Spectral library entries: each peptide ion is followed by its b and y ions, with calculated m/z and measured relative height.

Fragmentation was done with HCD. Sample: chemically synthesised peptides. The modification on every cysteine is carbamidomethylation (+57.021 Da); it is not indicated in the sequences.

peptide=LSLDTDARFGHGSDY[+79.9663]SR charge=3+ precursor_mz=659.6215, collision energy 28
> 832.328,1000 "y14++"
> 932.387,910 "y16++"
> 888.870,870 "y15++"
> 666.778,540 "y11++"
> 774.815,530 "y13++"
> 201.123,450 "b2"
> 764.261,240 "y6"
> 724.291,160 "y12++"
> 505.181,120 "y3"
> 429.234,90 "b4"
> 607.302,70 "b11++"
> 631.259,60 "y10++"
> 707.240,50 "y5"
> 175.119,30 "y1"
> 451.164,30 "y7++"
> 620.208,20 "y4"
> 635.812,20 "b12++"
> 958.341,20 "y8"
> 1076.537,20 "b10"
> 1105.410,20 "y9"

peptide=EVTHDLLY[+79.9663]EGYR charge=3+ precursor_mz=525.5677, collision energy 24
> 767.276,1000 "y5"
> 524.246,670 "y4"
> 395.204,560 "y3"
> 673.792,320 "y10++"
> 440.684,250 "y6++"
> 695.336,190 "b6"
> 808.420,130 "b7"
> 229.118,100 "b2"
> 338.182,80 "y2"
> 384.142,80 "y5++"
> 175.119,70 "y1"
> 880.360,40 "y6"
> 262.627,30 "y4++"
> 582.252,30 "b5"

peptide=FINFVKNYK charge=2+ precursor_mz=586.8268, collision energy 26
> 912.494,1000 "y7"
> 456.751,470 "y7++"
> 798.451,310 "y6"
> 261.160,290 "b2"
> 513.293,260 "y8++"
> 651.382,230 "y5"
> 375.203,190 "b3"
> 552.314,160 "y4"
> 424.219,130 "y3"
> 147.113,120 "y1"
> 310.176,90 "y2"
> 522.271,70 "b4"
> 621.340,40 "b5"
> 1025.578,40 "y8"
> 1026.541,40 "b8"

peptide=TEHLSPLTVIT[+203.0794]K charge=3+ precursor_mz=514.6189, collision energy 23
> 481.241,1000 "b4"
> 368.156,800 "b3"
> 568.273,590 "b5"
> 764.440,360 "y5"
> 333.166,300 "b6++"
> 778.409,220 "b7"
> 440.232,200 "b8++"
> 564.324,190 "y3"
> 663.392,190 "y4"
> 1091.609,170 "b10"
> 879.457,150 "b8"
> 147.113,130 "y1"
> 978.525,130 "b9"
> 389.708,120 "b7++"
> 231.098,50 "b2"

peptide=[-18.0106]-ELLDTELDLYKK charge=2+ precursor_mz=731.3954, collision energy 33
> 147.113,1000 "y1"
> 666.382,620 "y5"
> 619.337,580 "y10++"
> 779.466,360 "y6"
> 505.282,320 "y8++"
> 1124.583,320 "y9"
> 554.282,290 "b5"
> 908.509,290 "y7"
> 1009.556,290 "y8"
> 275.208,270 "y2"
> 438.271,230 "y3"
> 551.355,230 "y4"
> 225.123,220 "b2"
> 453.234,220 "b4"
> 338.207,170 "b3"

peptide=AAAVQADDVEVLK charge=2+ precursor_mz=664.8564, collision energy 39
> 214.119,1000 "b3"
> 143.081,840 "b2"
> 260.197,220 "y2"
> 888.467,190 "y8"
> 147.113,170 "y1"
> 359.265,150 "y3"
> 488.308,150 "y4"
> 587.376,130 "y5"
> 817.430,90 "y7"
> 313.187,80 "b4"
> 702.403,80 "y6"
> 1016.526,70 "y9"
> 1115.594,20 "y10"

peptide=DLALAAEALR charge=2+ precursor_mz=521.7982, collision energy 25
> 630.357,1000 "y6"
> 300.155,810 "b3"
> 229.118,550 "b2"
> 559.320,530 "y5"
> 743.441,480 "y7"
> 814.478,410 "y8"
> 413.239,170 "b4"
> 488.283,150 "y4"
> 484.277,100 "b5"
> 359.240,70 "y3"
> 175.119,50 "y1"
> 372.224,50 "y7++"
> 407.743,40 "y8++"
> 288.203,30 "y2"
> 555.314,30 "b6"
> 315.682,10 "y6++"
> 684.356,10 "b7"
> 755.393,10 "b8"

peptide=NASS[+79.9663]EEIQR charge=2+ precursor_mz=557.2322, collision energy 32
> 186.087,1000 "b2"
> 545.304,630 "y4"
> 175.119,480 "y1"
> 416.262,460 "y3"
> 674.347,410 "y5"
> 841.345,380 "y6"
> 928.377,380 "y7"
> 303.178,370 "y2"
> 999.414,90 "y8"
> 698.203,70 "b6"
> 273.119,60 "b3"

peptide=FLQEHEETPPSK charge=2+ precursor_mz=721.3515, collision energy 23
> 428.250,1000 "y4"
> 1014.453,760 "b8"
> 591.275,670 "y10++"
> 924.442,330 "y8"
> 913.405,270 "b7"
> 1053.485,270 "y9"
> 529.298,240 "y5"
> 647.817,240 "y11++"
> 787.383,210 "y7"
> 1181.543,200 "y10"
> 331.198,180 "y3"
> 389.218,160 "b3"
> 655.320,160 "b5"
> 648.299,140 "b11++"
> 261.160,130 "b2"
> 784.362,120 "b6"
> 518.261,110 "b4"
> 1295.590,100 "b11"
> 147.113,90 "y1"
> 658.341,80 "y6"
> 1111.505,60 "b9"
> 556.256,50 "b9++"
> 462.725,40 "y8++"
> 604.783,40 "b10++"

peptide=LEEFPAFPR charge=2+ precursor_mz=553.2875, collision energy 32
> 587.330,1000 "y5"
> 863.441,550 "y7"
> 243.134,470 "b2"
> 734.398,320 "y6"
> 372.177,260 "b3"
> 294.169,190 "y5++"
> 992.484,120 "y8"
> 272.172,80 "y2"
> 490.277,80 "y4"
> 419.240,50 "y3"
> 175.119,30 "y1"
> 367.703,30 "y6++"
> 519.245,20 "b4"

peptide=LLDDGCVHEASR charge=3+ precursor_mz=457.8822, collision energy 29
> 573.236,1000 "y10++"
> 458.209,520 "y8++"
> 599.290,500 "y5"
> 629.778,390 "y11++"
> 515.722,300 "y9++"
> 462.231,250 "y4"
> 698.358,200 "y6"
> 333.188,140 "y3"
> 175.119,130 "y1"
> 227.175,110 "b2"
> 300.148,90 "y5++"
> 429.698,80 "y7++"
> 349.683,50 "y6++"
> 915.410,50 "y8"
> 262.151,40 "y2"
> 858.389,40 "y7"
> 1030.437,30 "y9"

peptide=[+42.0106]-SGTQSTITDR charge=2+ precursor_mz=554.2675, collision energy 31
> 692.357,1000 "y6"
> 605.325,400 "y5"
> 820.416,400 "y7"
> 391.194,360 "y3"
> 504.278,290 "y4"
> 175.119,250 "y1"
> 978.485,210 "y9"
> 288.119,180 "b3"
> 290.146,80 "y2"
> 416.178,60 "b4"
> 410.712,30 "y7++"
> 921.464,30 "y8"
> 187.071,20 "b2"
> 461.235,20 "y8++"
> 489.746,20 "y9++"
> 503.210,20 "b5"
> 303.166,10 "y5++"